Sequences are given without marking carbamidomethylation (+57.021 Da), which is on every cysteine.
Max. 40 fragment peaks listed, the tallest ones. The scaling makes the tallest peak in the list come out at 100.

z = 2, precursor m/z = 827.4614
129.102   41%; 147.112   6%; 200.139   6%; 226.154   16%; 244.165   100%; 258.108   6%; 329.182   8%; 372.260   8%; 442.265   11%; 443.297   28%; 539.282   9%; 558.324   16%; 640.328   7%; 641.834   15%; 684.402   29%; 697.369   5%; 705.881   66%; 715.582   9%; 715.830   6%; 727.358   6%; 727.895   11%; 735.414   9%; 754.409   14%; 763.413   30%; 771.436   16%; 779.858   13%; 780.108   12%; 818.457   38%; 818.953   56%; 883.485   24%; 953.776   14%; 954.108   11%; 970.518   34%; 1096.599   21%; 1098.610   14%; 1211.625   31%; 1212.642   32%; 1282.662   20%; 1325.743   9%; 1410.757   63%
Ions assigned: y2 (244.165) | b13^2 (705.881) | b13 (1410.757) | prec-NH3^2 (818.953) | y1-H2O (129.102) | prec-H2O^2 (818.457) | y9 (970.518) | b11 (1211.625) | y14^2 (763.413) | b6 (684.402) | y4 (443.297) | y8 (883.485) | b10 (1096.599) | b12 (1282.662) | y2-H2O (226.154) | b7 (771.436) | y5 (558.324) | b12^2 (641.834) | b14^2 (754.409) | y10 (1098.610) | y13^2 (727.895) | b4 (442.265) | y12 (1325.743) | b5-NH3 (539.282) | y3 (372.260) | b3 (329.182) | int PLDDAK (640.328) | y1 (147.112) | b2 (200.139) | b13-NH3^2 (697.369)
Sequences that fit:
#1 KAELNKSPLDDAKPK, near certain
Modifications: none
Chemical formula: C72H124N20O24
Precursor error: -0.9 ppm
Share of listed intensity explained: 87%
Bond coverage: 12 of 14
Observed mass: 1652.908 Da

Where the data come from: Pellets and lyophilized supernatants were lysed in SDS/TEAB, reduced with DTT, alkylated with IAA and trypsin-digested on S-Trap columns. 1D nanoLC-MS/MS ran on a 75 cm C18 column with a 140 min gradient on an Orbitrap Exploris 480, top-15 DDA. The proteins were cleaved with trypsin. Mass spectrometer Orbitrap Exploris 480, fragmentation HCD.